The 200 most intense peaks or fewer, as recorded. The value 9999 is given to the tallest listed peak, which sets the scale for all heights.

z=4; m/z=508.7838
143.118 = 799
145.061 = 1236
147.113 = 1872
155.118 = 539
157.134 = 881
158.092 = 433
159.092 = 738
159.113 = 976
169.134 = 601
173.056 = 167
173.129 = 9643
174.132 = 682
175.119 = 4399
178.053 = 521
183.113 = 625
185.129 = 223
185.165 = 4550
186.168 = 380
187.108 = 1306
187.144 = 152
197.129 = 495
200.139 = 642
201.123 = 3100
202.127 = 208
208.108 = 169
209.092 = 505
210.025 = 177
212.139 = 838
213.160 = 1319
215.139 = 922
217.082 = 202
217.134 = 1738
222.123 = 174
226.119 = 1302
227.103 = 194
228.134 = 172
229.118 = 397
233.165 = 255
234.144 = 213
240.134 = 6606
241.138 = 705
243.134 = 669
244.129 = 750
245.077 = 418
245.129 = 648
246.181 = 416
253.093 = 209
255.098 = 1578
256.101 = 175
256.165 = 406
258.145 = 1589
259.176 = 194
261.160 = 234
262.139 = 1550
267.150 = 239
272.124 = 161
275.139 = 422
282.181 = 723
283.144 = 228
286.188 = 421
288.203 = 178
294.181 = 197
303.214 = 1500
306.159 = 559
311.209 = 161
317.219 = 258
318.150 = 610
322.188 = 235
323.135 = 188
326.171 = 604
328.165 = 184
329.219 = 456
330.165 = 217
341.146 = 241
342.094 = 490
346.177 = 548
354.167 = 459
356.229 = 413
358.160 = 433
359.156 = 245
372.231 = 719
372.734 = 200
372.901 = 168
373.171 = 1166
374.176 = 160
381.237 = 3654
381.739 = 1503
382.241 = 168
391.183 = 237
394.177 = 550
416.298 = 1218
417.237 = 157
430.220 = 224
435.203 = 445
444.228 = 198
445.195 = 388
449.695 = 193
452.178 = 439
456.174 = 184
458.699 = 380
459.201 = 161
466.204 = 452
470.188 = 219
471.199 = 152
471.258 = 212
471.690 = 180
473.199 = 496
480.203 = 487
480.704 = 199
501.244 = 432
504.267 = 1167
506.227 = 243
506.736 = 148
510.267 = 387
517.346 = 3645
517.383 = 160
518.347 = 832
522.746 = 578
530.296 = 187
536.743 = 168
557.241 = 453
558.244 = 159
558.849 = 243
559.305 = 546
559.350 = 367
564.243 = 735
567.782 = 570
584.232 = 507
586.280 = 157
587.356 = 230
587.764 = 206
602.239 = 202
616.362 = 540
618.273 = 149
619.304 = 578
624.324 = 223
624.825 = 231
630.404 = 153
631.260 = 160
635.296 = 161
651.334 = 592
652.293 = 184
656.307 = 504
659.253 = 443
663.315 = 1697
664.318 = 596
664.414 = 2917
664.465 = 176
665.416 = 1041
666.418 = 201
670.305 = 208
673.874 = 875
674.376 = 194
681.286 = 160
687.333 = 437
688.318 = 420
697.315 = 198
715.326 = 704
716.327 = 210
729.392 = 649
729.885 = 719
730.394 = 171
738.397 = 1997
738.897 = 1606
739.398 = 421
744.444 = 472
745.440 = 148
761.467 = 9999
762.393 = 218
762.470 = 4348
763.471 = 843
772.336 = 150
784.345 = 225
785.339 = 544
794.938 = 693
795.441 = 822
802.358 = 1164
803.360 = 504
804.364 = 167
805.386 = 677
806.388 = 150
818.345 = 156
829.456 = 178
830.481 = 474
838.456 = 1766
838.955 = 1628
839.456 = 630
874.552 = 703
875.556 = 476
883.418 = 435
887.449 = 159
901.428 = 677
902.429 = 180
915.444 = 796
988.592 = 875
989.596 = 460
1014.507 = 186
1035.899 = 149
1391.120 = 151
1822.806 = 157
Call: GSLVSLEDDKNIPFTIKR - 99%
Elemental formula: C90H150N24O29 | Calculated monoisotopic mass: 2031.1001 Da | Precursor error: +3.0 ppm | Share of listed intensity explained: 66% | Bond coverage: 16 of 17 | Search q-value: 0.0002
Explained peaks:
175.12	y1
303.21	y2
416.30	y3
517.35	y4
259.18	y4^2
664.41	y5
761.47	y6
381.24	y6^2
874.55	y7
988.59	y8
558.85	y9^2
372.90	y9^3
616.36	y10^2
673.87	y11^2
738.40	y12^2
794.94	y13^2
530.30	y13^3
838.46	y14^2
559.31	y14^3
145.06	b2
258.15	b3
158.09	y1-17
286.19	y2-17
200.14	y3-17^2
744.44	y6-17
372.23	y6-18^2
729.39	y12-18^2
729.89	y12-17^2
829.46	y14-18^2
240.13	b3-18
159.11	VS-28 internal
173.13	SL-28 internal
183.11	SL-18 internal
185.17	LV-28 internal
187.11	VS internal
187.14	TI-28 internal
197.13	TI-18 internal
201.12	SL internal
213.16	LV internal
215.14	TI internal
217.08	ED-28 internal
217.13	PF-28 internal
228.13	NI internal
243.13	LE internal
244.13	DK internal
245.08	ED internal
245.13	PF internal
328.17	PFT-18 internal
330.17	SLE internal
346.18	PFT internal
356.23	KNI internal
358.16	LED internal
359.16	DDK internal
445.20	SLED internal
471.26	DKNI internal
473.20	DDKN internal
587.36	PFTIK internal
174.13	SL-28 internal M+1
186.17	LV-28 internal M+1
202.13	SL internal M+1
241.14	b3-18 M+1
372.73	y6-18^2 M+1
381.74	y6^2 M+1
382.24	y6^2 M+2
518.35	y4 M+1
665.42	y5 M+1
666.42	y5 M+2
674.38	y11^2 M+1
730.39	y12-17^2 M+1
738.90	y12^2 M+1
739.40	y12^2 M+2
762.47	y6 M+1
763.47	y6 M+2
795.44	y13^2 M+1
838.96	y14^2 M+1
839.46	y14^2 M+2
875.56	y7 M+1
989.60	y8 M+1

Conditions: The biological material was derived from Vibrio anguillarum. The study examines how the fish pathogen Vibrio anguillarum adapts its proteome to conditions mimicking vibriosis: growth phase, oxidative stress, iron limitation and exposure to salmon serum (complement). Cell pellets and secretomes were profiled by label-free proteomics. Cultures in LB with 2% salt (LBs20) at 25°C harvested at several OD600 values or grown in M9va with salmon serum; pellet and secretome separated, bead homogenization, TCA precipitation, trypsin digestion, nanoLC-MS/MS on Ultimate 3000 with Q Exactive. Proteins were proteolysed with trypsin. Acquisition details: instrument Q Exactive, fragmentation HCD.